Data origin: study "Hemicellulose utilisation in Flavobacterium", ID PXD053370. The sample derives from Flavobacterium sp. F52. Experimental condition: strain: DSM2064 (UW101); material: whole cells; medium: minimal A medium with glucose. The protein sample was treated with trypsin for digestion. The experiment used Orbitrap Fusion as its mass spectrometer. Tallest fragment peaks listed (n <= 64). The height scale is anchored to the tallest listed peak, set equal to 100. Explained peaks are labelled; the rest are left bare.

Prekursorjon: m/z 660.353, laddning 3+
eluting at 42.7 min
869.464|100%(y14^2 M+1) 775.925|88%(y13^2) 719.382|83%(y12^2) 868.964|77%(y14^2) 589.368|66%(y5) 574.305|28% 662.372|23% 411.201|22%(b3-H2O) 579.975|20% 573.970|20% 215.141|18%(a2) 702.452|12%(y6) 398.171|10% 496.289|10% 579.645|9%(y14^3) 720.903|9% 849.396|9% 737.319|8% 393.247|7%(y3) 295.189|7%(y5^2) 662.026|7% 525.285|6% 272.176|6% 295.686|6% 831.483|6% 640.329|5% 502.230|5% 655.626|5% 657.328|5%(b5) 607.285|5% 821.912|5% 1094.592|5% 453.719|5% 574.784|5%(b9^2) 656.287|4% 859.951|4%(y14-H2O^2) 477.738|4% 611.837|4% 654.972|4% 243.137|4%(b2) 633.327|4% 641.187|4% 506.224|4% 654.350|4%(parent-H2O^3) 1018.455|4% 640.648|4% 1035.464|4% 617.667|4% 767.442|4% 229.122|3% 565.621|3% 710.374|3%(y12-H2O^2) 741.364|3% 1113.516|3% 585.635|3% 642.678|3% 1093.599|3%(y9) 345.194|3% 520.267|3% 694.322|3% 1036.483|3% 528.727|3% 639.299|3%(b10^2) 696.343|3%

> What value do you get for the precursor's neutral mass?
1978.037 Da. Working: subtract the proton mass 1.00728 from the m/z, then multiply by 3.

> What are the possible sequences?
  EIWIDTKFDEIPVFVK (secure, 99%)